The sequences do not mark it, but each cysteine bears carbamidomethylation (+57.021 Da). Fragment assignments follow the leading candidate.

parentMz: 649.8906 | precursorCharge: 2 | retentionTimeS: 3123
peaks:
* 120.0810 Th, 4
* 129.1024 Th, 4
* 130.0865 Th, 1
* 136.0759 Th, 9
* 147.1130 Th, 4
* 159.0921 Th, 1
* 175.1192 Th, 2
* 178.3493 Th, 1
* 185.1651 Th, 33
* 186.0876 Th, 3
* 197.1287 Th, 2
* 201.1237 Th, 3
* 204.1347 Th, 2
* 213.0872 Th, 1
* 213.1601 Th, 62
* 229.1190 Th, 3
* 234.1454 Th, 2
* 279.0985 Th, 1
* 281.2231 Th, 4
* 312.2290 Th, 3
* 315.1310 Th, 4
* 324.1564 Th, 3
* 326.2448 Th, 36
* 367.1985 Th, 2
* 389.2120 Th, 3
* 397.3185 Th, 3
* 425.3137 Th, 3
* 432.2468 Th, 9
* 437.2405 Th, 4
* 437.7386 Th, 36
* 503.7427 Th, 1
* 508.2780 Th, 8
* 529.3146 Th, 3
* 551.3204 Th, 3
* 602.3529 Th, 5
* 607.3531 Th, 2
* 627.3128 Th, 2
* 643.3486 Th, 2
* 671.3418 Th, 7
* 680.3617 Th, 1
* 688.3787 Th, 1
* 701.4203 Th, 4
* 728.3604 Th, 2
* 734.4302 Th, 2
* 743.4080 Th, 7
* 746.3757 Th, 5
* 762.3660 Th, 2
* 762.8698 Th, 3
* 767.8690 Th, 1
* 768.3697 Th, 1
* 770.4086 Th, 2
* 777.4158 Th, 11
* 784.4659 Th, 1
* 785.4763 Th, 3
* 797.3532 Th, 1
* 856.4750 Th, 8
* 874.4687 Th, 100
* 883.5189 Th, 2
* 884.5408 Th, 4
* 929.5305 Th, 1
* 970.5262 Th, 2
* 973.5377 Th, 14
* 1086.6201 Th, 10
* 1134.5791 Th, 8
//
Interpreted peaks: 129.1024: y1-H2O, 130.0865: y1-NH3, 136.0759: immonium Y, 147.1130: y1, 185.1651: a2, 197.1287: internal-VP, 204.1347: y2, 213.1601: b2, 312.2290: internal-VIV, 324.1564: internal-PPE, 326.2448: b3, 367.1985: y3, 389.2120: y7^2+, 397.3185: a4, 425.3137: b4, 437.2405: internal-PPEL, 437.7386: y8^2+, 508.2780: internal-PPELA, 551.3204: y5, 671.3418: internal-PPELAY, 680.3617: y6, 777.4158: y7, 874.4687: y8, 973.5377: y9, 1086.6201: y10
Peptide candidates:
  LVIVPPELAYGK (very strong)
Mods: none
Calculated mass: 1297.7646 Da
Precursor mass error: +1.6 ppm
Backbone bonds with an ion: 9 of 11
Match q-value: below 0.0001
From protein: Peptidyl-prolyl cis-trans isomerase FKBP16-4, chloroplastic (FKBP16-4, Q9SR70)
Protein positions: 184-195
Taxon: Arabidopsis thaliana

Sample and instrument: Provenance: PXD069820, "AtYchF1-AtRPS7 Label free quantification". Material from Arabidopsis thaliana was analysed. Total protein from 11-day-old whole seedlings, chloroform-methanol precipitation, urea lysis, DTT/iodoacetamide, overnight tryptic digestion, C18 desalting; label-free LC-MS/MS on an Orbitrap Fusion Lumos. Recorded for this sample: material: whole seedlings; time: 11 days old. Proteolysis was carried out with trypsin. The peptide ions were fragmented by HCD; the mass spectrometer was Orbitrap Fusion Lumos.